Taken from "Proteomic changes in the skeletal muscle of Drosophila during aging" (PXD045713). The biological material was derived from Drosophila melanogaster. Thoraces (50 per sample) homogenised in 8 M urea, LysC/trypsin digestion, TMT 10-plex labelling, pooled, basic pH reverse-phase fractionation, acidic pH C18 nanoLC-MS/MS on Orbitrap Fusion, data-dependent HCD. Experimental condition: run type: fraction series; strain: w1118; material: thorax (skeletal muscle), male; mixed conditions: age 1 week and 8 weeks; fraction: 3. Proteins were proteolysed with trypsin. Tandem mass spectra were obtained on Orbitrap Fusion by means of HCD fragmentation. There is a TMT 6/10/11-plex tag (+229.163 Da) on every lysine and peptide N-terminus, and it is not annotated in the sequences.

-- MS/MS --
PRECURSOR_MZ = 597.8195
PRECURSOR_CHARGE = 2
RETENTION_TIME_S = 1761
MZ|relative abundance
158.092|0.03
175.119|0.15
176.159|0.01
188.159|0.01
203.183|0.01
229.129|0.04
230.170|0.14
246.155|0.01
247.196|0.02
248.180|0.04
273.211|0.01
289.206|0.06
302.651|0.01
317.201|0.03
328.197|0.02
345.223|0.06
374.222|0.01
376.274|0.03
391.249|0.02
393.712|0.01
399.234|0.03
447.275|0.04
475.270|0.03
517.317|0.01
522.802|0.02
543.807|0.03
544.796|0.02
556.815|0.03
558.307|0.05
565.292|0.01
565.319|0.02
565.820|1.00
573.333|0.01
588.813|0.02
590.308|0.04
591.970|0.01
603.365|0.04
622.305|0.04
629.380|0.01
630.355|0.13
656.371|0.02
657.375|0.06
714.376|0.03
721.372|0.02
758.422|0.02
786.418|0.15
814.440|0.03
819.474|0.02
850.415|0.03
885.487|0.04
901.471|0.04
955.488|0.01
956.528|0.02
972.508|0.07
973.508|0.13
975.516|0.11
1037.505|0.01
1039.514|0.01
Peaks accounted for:
175.12	y1 +R
246.16	y2 +A
345.22	y3 +V
573.33	y5 +VE
317.20	b1 +S
374.22	b2 +G
475.27	b3 +T
622.31	b4 +M(+15.99)
721.37	b5 +V
850.42	b6 +E
158.09	y1-NH3
229.13	y2-NH3
328.20	y3-NH3
656.37	y6-CH4SO
814.44	y8-CH4SO
558.31	b4-CH4SO
657.38	b5-CH4SO
786.42	b6-CH4SO
885.49	b7-CH4SO
956.53	b8-CH4SO
289.21	a1
447.28	a3
565.82	parent-CH4SO^2+
588.81	parent-H2O^2+
230.17	whole tag
Proposed sequence: SGTM(+15.99)VEVAR (0.99)
PTMs: oxidation on M4
Calculated monoisotopic mass: 1193.6277 Da
Cleavages seen: 8 of 8
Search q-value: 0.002
From protein: GH08048p (Dmel\CG1774, Q9V9W4)
Position in protein: 58-66
Precursor neutral mass: 1193.624 Da